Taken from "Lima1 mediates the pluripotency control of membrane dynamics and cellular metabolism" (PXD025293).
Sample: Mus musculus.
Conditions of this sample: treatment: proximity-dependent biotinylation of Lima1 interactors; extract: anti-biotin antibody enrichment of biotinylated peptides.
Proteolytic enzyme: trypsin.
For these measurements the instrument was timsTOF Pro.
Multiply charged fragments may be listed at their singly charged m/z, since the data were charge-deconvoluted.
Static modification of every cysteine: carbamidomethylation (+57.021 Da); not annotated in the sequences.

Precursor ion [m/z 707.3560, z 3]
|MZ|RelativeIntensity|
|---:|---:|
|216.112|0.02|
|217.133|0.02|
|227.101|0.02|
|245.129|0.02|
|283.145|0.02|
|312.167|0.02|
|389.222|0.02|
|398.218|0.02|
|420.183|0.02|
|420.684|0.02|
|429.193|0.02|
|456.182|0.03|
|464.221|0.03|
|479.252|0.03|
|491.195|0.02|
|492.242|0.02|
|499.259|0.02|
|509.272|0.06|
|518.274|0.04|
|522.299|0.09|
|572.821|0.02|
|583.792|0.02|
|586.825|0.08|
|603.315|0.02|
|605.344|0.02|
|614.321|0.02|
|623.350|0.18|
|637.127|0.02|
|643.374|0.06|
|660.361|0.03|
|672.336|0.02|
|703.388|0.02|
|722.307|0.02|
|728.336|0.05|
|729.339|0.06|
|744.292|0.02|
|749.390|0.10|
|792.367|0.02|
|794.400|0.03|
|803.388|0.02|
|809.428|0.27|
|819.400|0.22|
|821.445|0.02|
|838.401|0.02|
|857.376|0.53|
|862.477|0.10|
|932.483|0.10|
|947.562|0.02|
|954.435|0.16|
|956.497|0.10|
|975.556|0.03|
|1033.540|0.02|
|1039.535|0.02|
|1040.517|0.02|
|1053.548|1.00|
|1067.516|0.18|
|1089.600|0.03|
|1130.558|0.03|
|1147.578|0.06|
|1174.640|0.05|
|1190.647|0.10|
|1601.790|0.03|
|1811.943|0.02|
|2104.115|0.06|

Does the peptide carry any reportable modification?
No, none.

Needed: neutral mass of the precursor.
2119.046 Da, obtained as 3 × (m/z − 1.00728).

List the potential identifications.
FHITNDEPIPFWTFLSR
Match confidence: 99%

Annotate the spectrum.
y8 at 1053.548; b7 at 857.376; y6 at 809.428; b9 at 1067.516; y5 at 623.350; b8 at 954.435; y7 at 956.497; y4 at 522.299; b6 at 728.336; y8-H2O²⁺ at 518.274; int. EP at 227.101; y5-H2O at 605.344; int. PF at 245.129; b7²⁺ at 429.193; int. PF-CO at 217.133; b7-NH3²⁺ at 420.684; b3 at 398.218; b7-H2O²⁺ at 420.183

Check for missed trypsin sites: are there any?
No missed cleavages.

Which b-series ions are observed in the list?
b3, b6, b7, b8 and b9.

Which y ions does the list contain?
y4, y5, y6, y7 and y8.